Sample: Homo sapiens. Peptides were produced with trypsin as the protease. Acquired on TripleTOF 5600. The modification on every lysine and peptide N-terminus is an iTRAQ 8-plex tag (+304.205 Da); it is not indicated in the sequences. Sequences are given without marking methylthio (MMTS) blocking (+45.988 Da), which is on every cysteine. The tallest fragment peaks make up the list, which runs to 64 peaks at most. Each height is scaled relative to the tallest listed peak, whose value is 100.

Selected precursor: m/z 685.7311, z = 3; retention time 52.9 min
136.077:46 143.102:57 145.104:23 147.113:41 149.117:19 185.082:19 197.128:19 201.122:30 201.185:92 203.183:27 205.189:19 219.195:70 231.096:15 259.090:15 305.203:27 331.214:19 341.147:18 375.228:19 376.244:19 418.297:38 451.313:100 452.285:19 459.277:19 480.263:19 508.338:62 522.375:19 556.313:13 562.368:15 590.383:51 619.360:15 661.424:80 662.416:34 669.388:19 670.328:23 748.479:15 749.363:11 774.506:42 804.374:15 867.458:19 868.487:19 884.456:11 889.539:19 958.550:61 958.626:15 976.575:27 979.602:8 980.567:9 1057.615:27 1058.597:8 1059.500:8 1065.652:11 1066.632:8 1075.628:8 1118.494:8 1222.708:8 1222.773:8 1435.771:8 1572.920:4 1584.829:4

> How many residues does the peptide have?
Length: 14 residues.

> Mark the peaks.
m/z 451.313: y1
m/z 508.338: y2
m/z 867.458: y5
m/z 980.567: y6
m/z 376.244: b1
m/z 590.383: b3
m/z 661.424: b4
m/z 774.506: b5
m/z 889.539: b6
m/z 976.575: b7
m/z 1075.628: b8
m/z 619.360: y3-H2O
m/z 958.550: b7-H2O
m/z 1057.615: b8-H2O

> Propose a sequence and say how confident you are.
ATLALDSVLTEEGK [99%]

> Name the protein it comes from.
A-kinase anchor protein 13 (AKAP13, Q12802), residues 900 to 913.